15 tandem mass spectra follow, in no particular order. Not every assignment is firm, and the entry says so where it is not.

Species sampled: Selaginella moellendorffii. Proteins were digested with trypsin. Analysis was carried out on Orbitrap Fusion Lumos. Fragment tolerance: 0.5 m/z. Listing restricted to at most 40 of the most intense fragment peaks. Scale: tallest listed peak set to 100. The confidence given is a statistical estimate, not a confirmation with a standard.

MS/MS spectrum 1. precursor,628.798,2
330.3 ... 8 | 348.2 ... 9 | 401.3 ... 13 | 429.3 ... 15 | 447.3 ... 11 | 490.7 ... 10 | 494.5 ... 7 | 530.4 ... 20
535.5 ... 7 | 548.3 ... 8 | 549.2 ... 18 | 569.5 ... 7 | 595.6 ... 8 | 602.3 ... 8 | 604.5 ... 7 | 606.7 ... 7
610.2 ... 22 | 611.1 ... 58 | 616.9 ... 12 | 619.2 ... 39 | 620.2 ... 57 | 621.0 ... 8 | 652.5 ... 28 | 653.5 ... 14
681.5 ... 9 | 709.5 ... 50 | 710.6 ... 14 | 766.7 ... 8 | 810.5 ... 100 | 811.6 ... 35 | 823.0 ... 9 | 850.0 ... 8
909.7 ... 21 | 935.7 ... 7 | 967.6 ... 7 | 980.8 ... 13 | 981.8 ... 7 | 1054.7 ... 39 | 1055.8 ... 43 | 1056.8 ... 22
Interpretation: EFAVTGGTGDFR [99%]
Matched intensity: 55%
What each peak is: 330.3 = b3-H2O, 348.2 = b3, 429.3 = b4-H2O, 447.3 = b4, 494.5 = y4, 530.4 = b5-H2O, 548.3 = b5, 595.6 = y5, 620.2 = p-H2O++, 652.5 = y6, 653.5 = y6 isotope, 709.5 = y7, 710.6 = y7 isotope, 810.5 = y8, 811.6 = y8 isotope, 909.7 = y9, 935.7 = b10, 980.8 = y10, 981.8 = y10 isotope

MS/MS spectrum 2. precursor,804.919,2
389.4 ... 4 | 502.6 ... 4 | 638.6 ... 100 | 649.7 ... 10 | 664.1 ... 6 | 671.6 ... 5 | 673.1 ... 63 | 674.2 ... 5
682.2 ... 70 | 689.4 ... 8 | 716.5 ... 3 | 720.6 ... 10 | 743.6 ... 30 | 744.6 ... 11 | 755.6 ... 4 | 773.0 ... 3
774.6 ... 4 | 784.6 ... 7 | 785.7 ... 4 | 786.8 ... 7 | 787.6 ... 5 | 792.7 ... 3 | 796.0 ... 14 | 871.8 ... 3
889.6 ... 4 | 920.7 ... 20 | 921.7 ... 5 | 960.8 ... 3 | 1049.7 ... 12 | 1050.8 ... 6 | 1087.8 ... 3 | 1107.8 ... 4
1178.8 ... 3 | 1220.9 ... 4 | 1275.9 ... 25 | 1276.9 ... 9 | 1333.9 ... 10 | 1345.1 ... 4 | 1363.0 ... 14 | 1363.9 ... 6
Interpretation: VFSPEEISAM(ox)ILTR [99%]
Matched intensity: 84%
What each peak is: 389.4 = y3, 502.6 = y4, 638.6 = y11++, 649.7 = y5, 671.6 = b6-H2O, 673.1 = y12-H2O++, 682.2 = y12++, 689.4 = b6, 720.6 = y6, 755.6 = y13++, 774.6 = a7, 784.6 = b7-H2O, 785.7 = b7-H2O isotope, 796.0 = p-H2O++, 889.6 = b8, 920.7 = y8, 921.7 = y8 isotope, 960.8 = b9, 1049.7 = y9, 1050.8 = y9 isotope, 1107.8 = b10, 1178.8 = y10, 1220.9 = b11, 1275.9 = y11, 1276.9 = y11 isotope, 1333.9 = b12, 1363.0 = y12, 1363.9 = y12 isotope

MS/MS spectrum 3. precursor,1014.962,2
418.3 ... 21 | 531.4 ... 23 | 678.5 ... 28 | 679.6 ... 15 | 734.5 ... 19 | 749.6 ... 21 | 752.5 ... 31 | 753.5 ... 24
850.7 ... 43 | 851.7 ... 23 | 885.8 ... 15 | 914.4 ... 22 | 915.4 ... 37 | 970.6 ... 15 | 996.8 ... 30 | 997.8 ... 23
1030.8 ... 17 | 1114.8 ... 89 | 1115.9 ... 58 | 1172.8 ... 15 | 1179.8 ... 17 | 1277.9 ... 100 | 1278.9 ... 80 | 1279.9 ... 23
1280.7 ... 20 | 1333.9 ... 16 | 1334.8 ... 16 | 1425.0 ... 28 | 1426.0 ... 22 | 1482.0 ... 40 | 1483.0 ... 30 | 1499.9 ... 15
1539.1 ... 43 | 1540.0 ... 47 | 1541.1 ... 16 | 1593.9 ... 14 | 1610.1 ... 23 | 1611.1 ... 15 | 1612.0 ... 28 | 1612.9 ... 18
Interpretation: DSGC(cam)AGGFYTYTAFITAAR [99%]
Matched intensity: 82%
What each peak is: 418.3 = y4, 531.4 = y5, 678.5 = y6, 679.6 = y6 isotope, 734.5 = b8-H2O, 749.6 = y7, 752.5 = b8, 850.7 = y8, 851.7 = y8 isotope, 885.8 = y16++, 914.4 = y17++, 915.4 = b9, 1114.8 = y10, 1115.9 = y10 isotope, 1179.8 = b11, 1277.9 = y11, 1278.9 = y11 isotope, 1333.9 = b13-H2O, 1425.0 = y12, 1426.0 = y12 isotope, 1482.0 = y13, 1483.0 = y13 isotope, 1539.1 = y14, 1540.0 = y14 isotope, 1593.9 = b15-H2O, 1610.1 = y15, 1611.1 = y15 isotope, 1612.0 = b15, 1612.9 = b15 isotope

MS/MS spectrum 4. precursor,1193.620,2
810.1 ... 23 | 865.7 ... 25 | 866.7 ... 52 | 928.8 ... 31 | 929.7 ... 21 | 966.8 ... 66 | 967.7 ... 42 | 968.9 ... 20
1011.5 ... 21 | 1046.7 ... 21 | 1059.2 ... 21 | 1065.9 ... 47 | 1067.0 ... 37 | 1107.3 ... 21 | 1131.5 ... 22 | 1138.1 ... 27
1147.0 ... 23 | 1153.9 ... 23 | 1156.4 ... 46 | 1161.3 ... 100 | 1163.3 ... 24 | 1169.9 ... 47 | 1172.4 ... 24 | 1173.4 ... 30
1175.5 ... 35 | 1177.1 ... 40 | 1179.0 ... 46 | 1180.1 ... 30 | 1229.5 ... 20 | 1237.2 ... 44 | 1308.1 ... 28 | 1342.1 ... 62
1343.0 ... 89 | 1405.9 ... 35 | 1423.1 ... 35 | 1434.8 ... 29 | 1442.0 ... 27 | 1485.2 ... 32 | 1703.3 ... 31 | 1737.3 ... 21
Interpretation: EVGDGNLNFVYIVTGASGSFVLK [90%]
Matched intensity: 29%
What each peak is: 865.7 = y9, 928.8 = b9-H2O, 966.8 = y10, 967.7 = y10 isotope, 1065.9 = y11, 1067.0 = y11 isotope, 1179.0 = y12, 1180.1 = y12 isotope, 1342.1 = y13, 1737.3 = b17

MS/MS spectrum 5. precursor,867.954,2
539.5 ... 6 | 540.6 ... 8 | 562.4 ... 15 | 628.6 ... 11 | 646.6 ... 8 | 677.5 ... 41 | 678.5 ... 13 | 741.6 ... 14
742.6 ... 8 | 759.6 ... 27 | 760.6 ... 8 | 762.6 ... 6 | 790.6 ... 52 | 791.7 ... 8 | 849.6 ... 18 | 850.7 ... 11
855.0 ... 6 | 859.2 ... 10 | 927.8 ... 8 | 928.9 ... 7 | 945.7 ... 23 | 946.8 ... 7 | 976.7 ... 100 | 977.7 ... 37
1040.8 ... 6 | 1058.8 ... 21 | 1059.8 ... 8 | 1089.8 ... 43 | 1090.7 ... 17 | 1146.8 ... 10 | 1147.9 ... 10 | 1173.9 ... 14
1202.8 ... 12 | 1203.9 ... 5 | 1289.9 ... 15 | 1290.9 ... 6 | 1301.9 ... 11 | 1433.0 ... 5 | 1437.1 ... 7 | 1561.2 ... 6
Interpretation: LGQFSLLWIDQMQR [99%]
Matched intensity: 86%
What each peak is: 562.4 = y4, 628.6 = b6-H2O, 646.6 = b6, 677.5 = y5, 678.5 = y5 isotope, 741.6 = b7-H2O, 759.6 = b7, 760.6 = b7 isotope, 790.6 = y6, 791.7 = y6 isotope, 859.2 = p-H2O++, 927.8 = b8-H2O, 945.7 = b8, 946.8 = b8 isotope, 976.7 = y7, 977.7 = y7 isotope, 1040.8 = b9-H2O, 1058.8 = b9, 1059.8 = b9 isotope, 1089.8 = y8, 1090.7 = y8 isotope, 1173.9 = b10, 1202.8 = y9, 1203.9 = y9 isotope, 1289.9 = y10, 1290.9 = y10 isotope, 1301.9 = b11, 1433.0 = b12, 1437.1 = y11, 1561.2 = b13

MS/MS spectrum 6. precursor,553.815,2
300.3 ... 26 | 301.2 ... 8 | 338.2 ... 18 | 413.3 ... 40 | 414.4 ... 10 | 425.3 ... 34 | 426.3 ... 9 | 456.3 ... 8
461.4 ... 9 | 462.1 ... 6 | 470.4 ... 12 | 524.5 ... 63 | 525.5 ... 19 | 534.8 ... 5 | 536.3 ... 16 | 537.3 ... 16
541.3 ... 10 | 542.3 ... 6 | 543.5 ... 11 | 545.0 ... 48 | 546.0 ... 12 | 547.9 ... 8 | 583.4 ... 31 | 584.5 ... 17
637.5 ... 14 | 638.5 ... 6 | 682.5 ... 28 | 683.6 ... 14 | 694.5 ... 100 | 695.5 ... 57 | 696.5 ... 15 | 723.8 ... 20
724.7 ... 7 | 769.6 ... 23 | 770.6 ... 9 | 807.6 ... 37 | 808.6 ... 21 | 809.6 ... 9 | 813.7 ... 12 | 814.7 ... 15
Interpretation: DALLGIVSYR [99%]
Matched intensity: 75%
What each peak is: 300.3 = b3, 338.2 = y2, 413.3 = b4, 414.4 = b4 isotope, 425.3 = y3, 426.3 = y3 isotope, 470.4 = b5, 524.5 = y4, 525.5 = y4 isotope, 545.0 = p-H2O++, 583.4 = b6, 637.5 = y5, 638.5 = y5 isotope, 682.5 = b7, 683.6 = b7 isotope, 694.5 = y6, 695.5 = y6 isotope, 769.6 = b8, 770.6 = b8 isotope, 807.6 = y7, 808.6 = y7 isotope

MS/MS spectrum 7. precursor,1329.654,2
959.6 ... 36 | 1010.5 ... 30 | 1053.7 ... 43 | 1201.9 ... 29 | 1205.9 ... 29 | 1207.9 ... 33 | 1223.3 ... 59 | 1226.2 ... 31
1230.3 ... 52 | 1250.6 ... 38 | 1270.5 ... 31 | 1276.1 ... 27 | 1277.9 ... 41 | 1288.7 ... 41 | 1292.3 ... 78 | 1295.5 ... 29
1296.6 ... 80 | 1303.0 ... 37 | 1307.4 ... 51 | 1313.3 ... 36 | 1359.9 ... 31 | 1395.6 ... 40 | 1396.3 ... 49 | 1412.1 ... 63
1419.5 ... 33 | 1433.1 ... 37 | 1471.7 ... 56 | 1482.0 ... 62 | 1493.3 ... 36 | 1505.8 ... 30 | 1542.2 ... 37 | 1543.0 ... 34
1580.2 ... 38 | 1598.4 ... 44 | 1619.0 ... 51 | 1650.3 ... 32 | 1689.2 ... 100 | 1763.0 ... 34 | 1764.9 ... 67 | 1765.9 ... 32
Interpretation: GTAVNVQAM(ox)VFGNMGLDSGTGVLFTR [30%]; alternatively GTAVNVQAMVFGNM(ox)GLDSGTGVLFTR [20%]; alternatively EIC(cam)YDGRVIHANIC(cam)ASARVPNSR [15%]
What each peak is for the leading candidate: 959.6 = y18++, 1250.6 = y24++

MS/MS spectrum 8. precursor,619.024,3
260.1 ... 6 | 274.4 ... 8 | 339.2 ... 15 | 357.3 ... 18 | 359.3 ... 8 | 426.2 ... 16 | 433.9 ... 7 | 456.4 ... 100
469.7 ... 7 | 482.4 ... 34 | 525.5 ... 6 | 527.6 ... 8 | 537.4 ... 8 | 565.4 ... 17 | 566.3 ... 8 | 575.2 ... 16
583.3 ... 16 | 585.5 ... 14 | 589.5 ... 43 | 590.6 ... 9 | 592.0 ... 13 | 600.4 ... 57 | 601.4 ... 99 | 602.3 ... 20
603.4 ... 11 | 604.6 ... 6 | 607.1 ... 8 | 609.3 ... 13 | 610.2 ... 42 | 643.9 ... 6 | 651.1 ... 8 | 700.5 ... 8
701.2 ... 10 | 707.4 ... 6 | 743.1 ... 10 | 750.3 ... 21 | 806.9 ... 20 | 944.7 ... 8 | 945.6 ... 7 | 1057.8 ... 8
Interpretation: EQLAIAEFAEALLVIPK [90%]
Matched intensity: 31%
What each peak is: 339.2 = y3-H2O, 357.3 = y3, 456.4 = y4, 537.4 = b5-H2O, 609.3 = b6-NH3, 643.9 = b12++, 651.1 = y12++, 700.5 = b13++, 707.4 = y13++, 743.1 = y14++, 750.3 = b14++, 806.9 = b15++

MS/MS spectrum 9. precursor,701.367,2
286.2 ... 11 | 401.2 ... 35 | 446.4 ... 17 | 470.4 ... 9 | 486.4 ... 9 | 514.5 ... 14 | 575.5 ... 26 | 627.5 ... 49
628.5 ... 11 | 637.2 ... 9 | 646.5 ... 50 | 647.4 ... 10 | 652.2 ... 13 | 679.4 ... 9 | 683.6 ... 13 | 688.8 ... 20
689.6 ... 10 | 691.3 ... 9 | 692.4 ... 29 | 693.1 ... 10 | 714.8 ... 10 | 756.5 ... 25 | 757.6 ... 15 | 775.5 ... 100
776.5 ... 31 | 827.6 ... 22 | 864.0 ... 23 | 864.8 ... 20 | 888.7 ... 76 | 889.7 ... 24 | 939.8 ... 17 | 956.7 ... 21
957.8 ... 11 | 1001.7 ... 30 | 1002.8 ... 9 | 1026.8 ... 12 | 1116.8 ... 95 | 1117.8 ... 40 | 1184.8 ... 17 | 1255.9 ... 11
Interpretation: VWDLLEAEDIAK [99%]
Matched intensity: 81%
What each peak is: 286.2 = b2, 401.2 = b3, 446.4 = y4, 486.4 = a4, 514.5 = b4, 575.5 = y5, 627.5 = b5, 646.5 = y6, 647.4 = y6 isotope, 652.2 = y11++, 692.4 = p-H2O++, 756.5 = b6, 757.6 = b6 isotope, 775.5 = y7, 776.5 = y7 isotope, 827.6 = b7, 888.7 = y8, 889.7 = y8 isotope, 956.7 = b8, 957.8 = b8 isotope, 1001.7 = y9, 1002.8 = y9 isotope, 1116.8 = y10, 1117.8 = y10 isotope, 1184.8 = b10, 1255.9 = b11

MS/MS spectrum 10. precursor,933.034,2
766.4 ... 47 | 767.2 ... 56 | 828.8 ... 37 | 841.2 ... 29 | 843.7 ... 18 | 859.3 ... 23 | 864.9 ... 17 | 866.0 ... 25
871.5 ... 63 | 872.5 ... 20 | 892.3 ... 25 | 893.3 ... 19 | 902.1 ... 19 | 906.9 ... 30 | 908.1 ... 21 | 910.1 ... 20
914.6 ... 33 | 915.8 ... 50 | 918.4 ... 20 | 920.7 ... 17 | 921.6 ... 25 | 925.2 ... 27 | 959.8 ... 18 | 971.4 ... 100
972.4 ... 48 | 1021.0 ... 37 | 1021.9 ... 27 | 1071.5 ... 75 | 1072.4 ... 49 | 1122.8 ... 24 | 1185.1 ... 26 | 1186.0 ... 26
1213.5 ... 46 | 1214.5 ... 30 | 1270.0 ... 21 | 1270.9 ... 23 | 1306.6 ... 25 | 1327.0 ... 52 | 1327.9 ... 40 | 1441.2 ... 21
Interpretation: IAAAVLGFYSAGIENLKK [90%]
Matched intensity: 12%
What each peak is: 841.2 = y16++, 959.8 = y9, 1122.8 = y10, 1327.0 = y12, 1327.9 = y12 isotope

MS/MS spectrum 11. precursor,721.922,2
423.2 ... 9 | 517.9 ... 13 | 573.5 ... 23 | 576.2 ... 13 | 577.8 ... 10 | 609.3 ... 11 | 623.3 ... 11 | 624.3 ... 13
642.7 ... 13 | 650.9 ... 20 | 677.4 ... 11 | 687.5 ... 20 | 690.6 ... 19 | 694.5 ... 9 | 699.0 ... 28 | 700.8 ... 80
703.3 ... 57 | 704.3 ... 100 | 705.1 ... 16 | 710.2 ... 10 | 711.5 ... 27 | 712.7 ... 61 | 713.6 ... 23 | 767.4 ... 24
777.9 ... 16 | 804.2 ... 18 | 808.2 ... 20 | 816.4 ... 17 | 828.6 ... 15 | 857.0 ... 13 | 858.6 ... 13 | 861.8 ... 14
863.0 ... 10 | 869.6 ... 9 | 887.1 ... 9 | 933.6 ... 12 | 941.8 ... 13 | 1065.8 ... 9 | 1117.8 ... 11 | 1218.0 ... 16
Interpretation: LIVWDLQTLSVR [90%]
Matched intensity: 19%
What each peak is: 609.3 = b5-H2O, 703.3 = y6, 712.7 = p-H2O++, 816.4 = y7, 1117.8 = y9

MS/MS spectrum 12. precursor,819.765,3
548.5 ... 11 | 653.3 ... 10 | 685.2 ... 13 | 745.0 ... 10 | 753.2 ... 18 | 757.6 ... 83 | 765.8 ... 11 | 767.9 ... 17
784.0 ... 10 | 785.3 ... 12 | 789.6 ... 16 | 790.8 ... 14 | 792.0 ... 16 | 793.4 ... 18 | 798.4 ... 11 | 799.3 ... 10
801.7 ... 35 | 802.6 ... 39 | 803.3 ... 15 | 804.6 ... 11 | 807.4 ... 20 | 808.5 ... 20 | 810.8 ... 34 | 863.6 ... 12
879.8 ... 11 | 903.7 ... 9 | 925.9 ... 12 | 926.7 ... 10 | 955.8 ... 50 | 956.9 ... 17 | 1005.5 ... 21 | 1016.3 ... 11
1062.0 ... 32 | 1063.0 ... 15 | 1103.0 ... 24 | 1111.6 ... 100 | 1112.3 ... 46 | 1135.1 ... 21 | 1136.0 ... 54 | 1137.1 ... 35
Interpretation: HVVLVGSMGGTNENHPLNLLGNGK [90%]
Matched intensity: 22%
What each peak is: 548.5 = b5, 653.3 = y12++, 789.6 = y15++, 955.8 = y19++, 1005.5 = y20++, 1111.6 = y22++

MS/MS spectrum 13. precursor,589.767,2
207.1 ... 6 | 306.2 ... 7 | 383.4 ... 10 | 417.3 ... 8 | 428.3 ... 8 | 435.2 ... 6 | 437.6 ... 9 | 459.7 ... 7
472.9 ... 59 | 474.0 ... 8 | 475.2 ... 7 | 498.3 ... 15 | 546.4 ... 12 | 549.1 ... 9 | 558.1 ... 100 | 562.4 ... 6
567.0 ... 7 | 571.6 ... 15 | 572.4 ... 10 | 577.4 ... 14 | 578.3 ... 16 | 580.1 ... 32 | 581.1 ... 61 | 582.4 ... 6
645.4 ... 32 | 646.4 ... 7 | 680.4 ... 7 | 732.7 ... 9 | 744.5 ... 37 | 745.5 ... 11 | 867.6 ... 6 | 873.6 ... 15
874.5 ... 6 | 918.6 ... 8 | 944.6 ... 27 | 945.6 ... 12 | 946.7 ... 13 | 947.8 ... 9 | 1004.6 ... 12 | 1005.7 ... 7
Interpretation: SFAEVM(ox)DAHR [99%]
Matched intensity: 56%
What each peak is: 207.1 = a2, 306.2 = b3, 383.4 = y3, 417.3 = b4-H2O, 435.2 = b4, 437.6 = y7++, 472.9 = y8++, 498.3 = y4, 546.4 = y9++, 581.1 = p-H2O++, 645.4 = y5, 646.4 = y5 isotope, 744.5 = y6, 745.5 = y6 isotope, 867.6 = b8, 873.6 = y7, 874.5 = y7 isotope, 944.6 = y8, 945.6 = y8 isotope, 1004.6 = b9, 1005.7 = b9 isotope

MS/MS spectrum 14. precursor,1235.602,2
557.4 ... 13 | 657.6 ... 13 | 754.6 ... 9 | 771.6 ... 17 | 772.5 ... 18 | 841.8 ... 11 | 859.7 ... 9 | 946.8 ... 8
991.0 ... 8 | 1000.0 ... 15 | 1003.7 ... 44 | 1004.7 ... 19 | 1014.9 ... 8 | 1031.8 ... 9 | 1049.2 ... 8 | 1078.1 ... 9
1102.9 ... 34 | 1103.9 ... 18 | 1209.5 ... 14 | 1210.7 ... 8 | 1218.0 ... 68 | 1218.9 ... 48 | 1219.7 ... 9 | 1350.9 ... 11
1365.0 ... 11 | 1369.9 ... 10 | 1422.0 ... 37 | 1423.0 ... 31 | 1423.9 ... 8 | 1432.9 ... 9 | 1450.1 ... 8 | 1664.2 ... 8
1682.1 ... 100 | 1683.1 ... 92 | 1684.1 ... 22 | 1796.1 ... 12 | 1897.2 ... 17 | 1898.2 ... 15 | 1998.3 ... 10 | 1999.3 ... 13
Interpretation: QGMGVTGGTPYGFDVGSSDQGLVLK [99%]
Matched intensity: 85%
What each peak is: 557.4 = b6-NH3, 657.6 = y6, 754.6 = y7-H2O, 771.6 = b9-H2O, 772.5 = b9-NH3, 841.8 = y16++, 859.7 = y8, 946.8 = y9, 1003.7 = y10, 1004.7 = y10 isotope, 1031.8 = b11-H2O, 1049.2 = y21++, 1102.9 = y11, 1103.9 = y11 isotope, 1218.0 = y12, 1218.9 = y12 isotope, 1350.9 = b14-H2O, 1365.0 = y13, 1422.0 = y14, 1423.0 = y14 isotope, 1450.1 = b15-H2O, 1664.2 = y16-H2O, 1682.1 = y16, 1683.1 = y16 isotope, 1796.1 = b19-H2O, 1897.2 = y19, 1898.2 = y19 isotope, 1998.3 = y20, 1999.3 = y20 isotope

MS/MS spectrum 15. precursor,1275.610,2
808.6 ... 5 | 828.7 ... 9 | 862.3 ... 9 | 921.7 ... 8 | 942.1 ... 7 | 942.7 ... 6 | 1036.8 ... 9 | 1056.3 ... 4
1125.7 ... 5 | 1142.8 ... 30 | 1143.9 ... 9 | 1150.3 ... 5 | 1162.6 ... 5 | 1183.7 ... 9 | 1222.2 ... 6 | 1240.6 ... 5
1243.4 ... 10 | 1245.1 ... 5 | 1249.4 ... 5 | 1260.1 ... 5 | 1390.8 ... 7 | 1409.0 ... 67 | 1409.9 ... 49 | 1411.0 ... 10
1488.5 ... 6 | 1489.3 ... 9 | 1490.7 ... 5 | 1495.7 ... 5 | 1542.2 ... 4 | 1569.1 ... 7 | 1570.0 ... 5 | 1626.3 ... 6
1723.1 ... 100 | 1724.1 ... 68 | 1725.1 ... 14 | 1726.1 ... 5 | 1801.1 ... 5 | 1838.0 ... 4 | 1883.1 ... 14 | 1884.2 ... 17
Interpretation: VQIVDLC(cam)PGC(cam)PGAFDLSQEAFAR [90%]
Matched intensity: 75%
What each peak is: 808.6 = y7, 828.7 = b7, 862.3 = y16++, 921.7 = y8, 1036.8 = y9, 1056.3 = y19++, 1125.7 = b10-NH3, 1142.8 = b10, 1143.9 = b10 isotope, 1183.7 = y10, 1409.0 = y13, 1409.9 = y13 isotope, 1569.1 = y14, 1570.0 = y14 isotope, 1723.1 = y16, 1724.1 = y16 isotope, 1883.1 = y17, 1884.2 = y17 isotope